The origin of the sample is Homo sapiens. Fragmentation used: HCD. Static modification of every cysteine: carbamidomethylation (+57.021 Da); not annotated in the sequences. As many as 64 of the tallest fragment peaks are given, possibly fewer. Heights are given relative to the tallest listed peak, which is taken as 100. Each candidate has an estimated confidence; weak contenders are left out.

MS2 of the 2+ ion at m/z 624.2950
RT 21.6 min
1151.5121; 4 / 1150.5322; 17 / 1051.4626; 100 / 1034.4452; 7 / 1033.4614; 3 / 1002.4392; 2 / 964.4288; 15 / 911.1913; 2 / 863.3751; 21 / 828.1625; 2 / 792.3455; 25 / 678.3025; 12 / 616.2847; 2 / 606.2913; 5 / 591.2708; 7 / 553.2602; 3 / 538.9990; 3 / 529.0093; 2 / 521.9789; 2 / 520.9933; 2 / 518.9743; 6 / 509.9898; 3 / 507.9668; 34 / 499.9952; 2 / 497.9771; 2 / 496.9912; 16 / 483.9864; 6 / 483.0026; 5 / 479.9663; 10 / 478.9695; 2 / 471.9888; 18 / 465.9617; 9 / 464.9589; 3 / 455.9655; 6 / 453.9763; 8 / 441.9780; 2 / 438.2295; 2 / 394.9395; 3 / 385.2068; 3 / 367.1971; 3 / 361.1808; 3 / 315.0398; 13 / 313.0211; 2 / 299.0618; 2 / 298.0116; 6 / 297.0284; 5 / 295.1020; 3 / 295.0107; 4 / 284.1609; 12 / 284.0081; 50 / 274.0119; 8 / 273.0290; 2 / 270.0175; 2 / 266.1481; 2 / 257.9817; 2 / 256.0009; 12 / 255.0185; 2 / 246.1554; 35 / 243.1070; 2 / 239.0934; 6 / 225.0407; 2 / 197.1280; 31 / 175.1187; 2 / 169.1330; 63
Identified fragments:
175.1187	y1
246.1554	y2
361.1808	y3
591.2708	y5
678.3025	y6
792.3455	y7
863.3751	y8
964.4288	y9
1051.4626	y10
1150.5322	y11
197.1280	b2
284.1609	b3
385.2068	b4
1002.4392	b10
266.1481	b3-H2O
367.1971	b4-H2O
438.2295	b5-H2O
553.2602	b6-NH3
169.1330	a2
Assignment: PVSTANSTEDAR (0.99)
Mods: none | Elemental formula: C49H82N16O22 | Mass error: -2.8 ppm | Matched intensity: 55% | Taxon: Homo sapiens | Neutral mass: 1246.575 Da | Order not shown by the fragments: T8-E9